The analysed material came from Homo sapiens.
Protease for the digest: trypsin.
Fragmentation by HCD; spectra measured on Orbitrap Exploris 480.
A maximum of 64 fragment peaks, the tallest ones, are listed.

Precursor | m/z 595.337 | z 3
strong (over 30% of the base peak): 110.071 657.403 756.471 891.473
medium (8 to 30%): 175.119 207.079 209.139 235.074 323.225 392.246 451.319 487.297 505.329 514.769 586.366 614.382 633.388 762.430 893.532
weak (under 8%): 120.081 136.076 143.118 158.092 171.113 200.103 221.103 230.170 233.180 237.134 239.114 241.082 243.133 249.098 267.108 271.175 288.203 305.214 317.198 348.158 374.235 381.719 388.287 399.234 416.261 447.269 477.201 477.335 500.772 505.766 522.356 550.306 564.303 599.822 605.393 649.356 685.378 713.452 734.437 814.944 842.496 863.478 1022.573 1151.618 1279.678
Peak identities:
y_1: 175.119
y_2: 288.203
y_3: 416.261
y_4: 487.297
y_5: 586.366
y_6: 657.403
y_7: 756.471
y_8: 893.532
y_8++: 447.269
y_9: 1022.573
y_10: 1151.618
y_11: 1279.678
b_1: 392.246
b_2: 505.329
b_3: 633.388
b_4: 762.430
b_5: 891.473
b_6++: 514.769
b_7++: 564.303
b_8++: 599.822
b_9++: 649.356
y_1-NH3: 158.092
y_2-NH3: 271.175
y_3-NH3: 399.234
b_6-H2O++: 505.766
a_2: 477.335
a_3: 605.393
a_4: 734.437
a_5: 863.478
VA-CO internal: 143.118
VA internal: 171.113
AQ internal: 200.103
HV-CO internal: 209.139
HV internal: 237.134
EH-CO internal: 239.114
EH-H2O internal: 249.098
EH internal: 267.108
imm. H: 110.071
intact tag: 305.214
Peptide call: [TMTpro]-SLQEEHVAVAQLR - high
Modifications: a TMTpro tag on the N-terminus; Intensity explained: 79%; Bonds covered: 12 of 12; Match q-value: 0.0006; Organism: Homo sapiens; Stretches of unproven order: none